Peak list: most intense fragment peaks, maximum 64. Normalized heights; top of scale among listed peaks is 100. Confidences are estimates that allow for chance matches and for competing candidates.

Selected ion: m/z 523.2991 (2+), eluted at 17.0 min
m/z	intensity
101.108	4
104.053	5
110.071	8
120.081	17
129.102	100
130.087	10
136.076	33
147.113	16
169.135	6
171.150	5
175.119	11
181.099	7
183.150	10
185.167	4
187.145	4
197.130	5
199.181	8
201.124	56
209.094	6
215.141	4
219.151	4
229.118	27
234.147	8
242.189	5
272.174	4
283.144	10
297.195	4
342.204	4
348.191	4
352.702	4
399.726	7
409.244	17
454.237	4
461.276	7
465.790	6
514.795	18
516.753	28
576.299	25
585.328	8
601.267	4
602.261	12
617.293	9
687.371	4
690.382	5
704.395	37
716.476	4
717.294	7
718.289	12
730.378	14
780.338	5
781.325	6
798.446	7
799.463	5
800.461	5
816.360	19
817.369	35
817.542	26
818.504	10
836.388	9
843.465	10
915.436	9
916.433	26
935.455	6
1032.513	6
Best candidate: DIIKDINSK
How sure: 0.99
Modifications: none; Chemical formula: C45H80N12O16; Monoisotopic mass: 1044.5815 Da; Precursor error: +2.0 ppm; Share of listed intensity explained: 43%; Bond coverage: 8 of 8; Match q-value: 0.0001; Organism: Methanococcus maripaludis; Measured neutral mass: 1044.584 Da; Residues the ladder does not order: none
Fragment ions:
101.108  imm. K
129.102  y1-H2O
130.087  y1-NH3
147.113  y1
201.124  a2
229.118  b2
234.147  y2
342.204  b3
348.191  y3
352.702  y6^2
409.244  y7^2
461.276  y4
465.790  y8^2
576.299  y5
585.328  b5
687.371  y6-NH3
704.395  y6
799.463  y7-H2O
800.461  y7-NH3

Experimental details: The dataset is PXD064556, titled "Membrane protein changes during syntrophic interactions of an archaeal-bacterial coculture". Organisms in this study: Nitratidesulfovibrio vulgaris str. Hildenborough and Methanococcus maripaludis S2. Conditions of this sample: treatment: monoculture; material: whole cells; medium: CCMA medium, anaerobic, 37 °C; time: stationary phase. Protease used: trypsin. Instrument = Orbitrap Exploris 480; fragmentation = HCD.